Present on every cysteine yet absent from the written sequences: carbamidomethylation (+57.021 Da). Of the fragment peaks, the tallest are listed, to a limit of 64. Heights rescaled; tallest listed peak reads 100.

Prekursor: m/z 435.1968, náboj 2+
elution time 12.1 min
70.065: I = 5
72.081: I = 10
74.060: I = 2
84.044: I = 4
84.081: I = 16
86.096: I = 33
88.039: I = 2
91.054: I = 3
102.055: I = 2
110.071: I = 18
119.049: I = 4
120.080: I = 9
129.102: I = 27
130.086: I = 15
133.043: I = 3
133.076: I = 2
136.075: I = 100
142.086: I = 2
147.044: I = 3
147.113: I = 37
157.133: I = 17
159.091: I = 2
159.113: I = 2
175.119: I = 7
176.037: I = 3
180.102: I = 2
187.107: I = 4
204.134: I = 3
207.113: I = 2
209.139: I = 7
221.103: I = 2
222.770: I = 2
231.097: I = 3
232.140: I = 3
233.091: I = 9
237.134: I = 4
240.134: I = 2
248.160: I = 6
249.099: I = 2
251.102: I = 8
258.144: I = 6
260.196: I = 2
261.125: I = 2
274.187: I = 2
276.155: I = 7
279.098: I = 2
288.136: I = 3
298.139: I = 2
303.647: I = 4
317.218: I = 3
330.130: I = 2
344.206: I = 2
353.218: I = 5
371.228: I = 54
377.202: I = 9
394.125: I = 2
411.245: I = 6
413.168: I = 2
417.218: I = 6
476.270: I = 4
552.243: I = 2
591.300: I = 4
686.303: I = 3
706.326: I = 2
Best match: YDDVTEK
Confidence in the match: 99%
PTMs: none
Molecular formula: C37H56N8O16
Bond coverage: 6 of 6
From protein: B-cell receptor-associated protein 31 (BCAP31, P51572)
Protein positions: 73-79
Protein's organism: Homo sapiens
Residues whose order the peaks leave open: none
Fragment assignments:
mz,ion
72.081,imm(V)
74.060,imm(T)
84.044,imm(E-H2O)
84.081,imm(K-NH3)
88.039,imm(D)
102.055,imm(E)
129.102,y(1)-H2O
130.086,y(1)-NH3
136.075,imm(Y)
147.113,y(1)
251.102,a(2)
258.144,y(2)-H2O
276.155,y(2)
279.098,b(2)
330.130,int. DDV
377.202,y(3)
394.125,b(3)
476.270,y(4)
591.300,y(5)
706.326,y(6)

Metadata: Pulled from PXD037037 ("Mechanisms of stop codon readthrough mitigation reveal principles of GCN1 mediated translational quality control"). Organisms in this study: Caenorhabditis elegans and Homo sapiens. Enzyme: trypsin. Instrument used: Q Exactive HF. Fragmentation used: HCD.